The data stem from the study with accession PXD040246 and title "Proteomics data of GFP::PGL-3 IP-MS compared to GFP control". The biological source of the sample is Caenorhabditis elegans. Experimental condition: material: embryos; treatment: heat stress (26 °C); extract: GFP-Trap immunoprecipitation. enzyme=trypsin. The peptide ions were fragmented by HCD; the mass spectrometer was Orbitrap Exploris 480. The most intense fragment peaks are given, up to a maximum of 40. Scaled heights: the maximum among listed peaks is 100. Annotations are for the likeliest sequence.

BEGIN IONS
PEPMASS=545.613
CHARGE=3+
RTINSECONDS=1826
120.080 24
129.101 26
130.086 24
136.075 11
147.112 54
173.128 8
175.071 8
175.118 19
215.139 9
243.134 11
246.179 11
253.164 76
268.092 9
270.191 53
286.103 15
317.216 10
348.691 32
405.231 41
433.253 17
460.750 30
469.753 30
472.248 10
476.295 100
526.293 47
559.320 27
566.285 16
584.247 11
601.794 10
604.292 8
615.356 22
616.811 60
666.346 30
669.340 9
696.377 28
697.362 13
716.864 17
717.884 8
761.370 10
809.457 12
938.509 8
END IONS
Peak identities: 253.164 b2-NH3 | 147.112 y1 | 270.191 b2 | 526.293 y9²⁺ | 405.231 y7²⁺ | 348.691 y6²⁺ | 469.753 y8²⁺ | 460.750 y8-H2O²⁺ | 696.377 y6 | 559.320 y5 | 129.101 y1-H2O | 130.086 y1-NH3 | 433.253 b3 | 809.457 y7 | 584.247 b4 | 136.075 Imm-Y | 243.134 internal LE | 246.179 y2 | 601.794 y10²⁺ | 761.370 y12²⁺ | 317.216 y3 | 215.139 internal LE-CO | 938.509 y8
Potential peptides:
1. IRYC(triox)LELHNQAVK | 90%
Modifications: trioxidation on C4
Calculated monoisotopic mass: 1633.8246 Da
Explained intensity: 61%
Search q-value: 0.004
Protein match: 26S proteasome non-ATPase regulatory subunit 3 (rpn-3, Q04908)
Location: 452-464
Organism: Caenorhabditis elegans
Neutral mass: 1633.817 Da
Order taken from the database: N9-Q10